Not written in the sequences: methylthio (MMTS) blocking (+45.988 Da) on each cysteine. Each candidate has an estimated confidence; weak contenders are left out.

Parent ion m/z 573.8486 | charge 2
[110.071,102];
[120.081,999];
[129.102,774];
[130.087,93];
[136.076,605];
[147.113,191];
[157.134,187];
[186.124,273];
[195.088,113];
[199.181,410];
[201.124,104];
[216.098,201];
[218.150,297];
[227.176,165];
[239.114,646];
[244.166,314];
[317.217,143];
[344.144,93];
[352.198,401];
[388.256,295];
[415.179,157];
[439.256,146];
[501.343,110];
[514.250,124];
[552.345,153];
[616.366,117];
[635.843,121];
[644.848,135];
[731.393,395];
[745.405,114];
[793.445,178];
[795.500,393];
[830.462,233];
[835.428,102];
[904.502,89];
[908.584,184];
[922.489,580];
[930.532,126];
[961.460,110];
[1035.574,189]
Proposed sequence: THLPIDLLPK
Est. probability: 90%
Modifications: none
Monoisotopic mass: 1145.6808 Da
Share of listed intensity explained: 32%
Bond coverage: 4 of 9
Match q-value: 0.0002
Taxon: Rattus norvegicus
Neutral mass: 1145.683 Da
Matched peaks: [(129.102, "y1-H2O"), (239.114, "b2"), (352.198, "b3"), (795.500, "y7"), (244.166, "y2"), (147.113, "y1"), (908.584, "y8"), (439.256, "int. LPID"), (110.071, "immonium H"), (130.087, "y1-NH3")]

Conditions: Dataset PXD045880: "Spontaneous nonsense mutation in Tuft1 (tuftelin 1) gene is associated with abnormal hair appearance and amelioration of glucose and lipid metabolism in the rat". Organism(s): Rattus norvegicus. The sample: strain: BXH6 recombinant inbred; material: liver; genotype: wild type. Digestion protease: trypsin. The measurements used Orbitrap Exploris 480 as the mass spectrometer and HCD for fragmentation.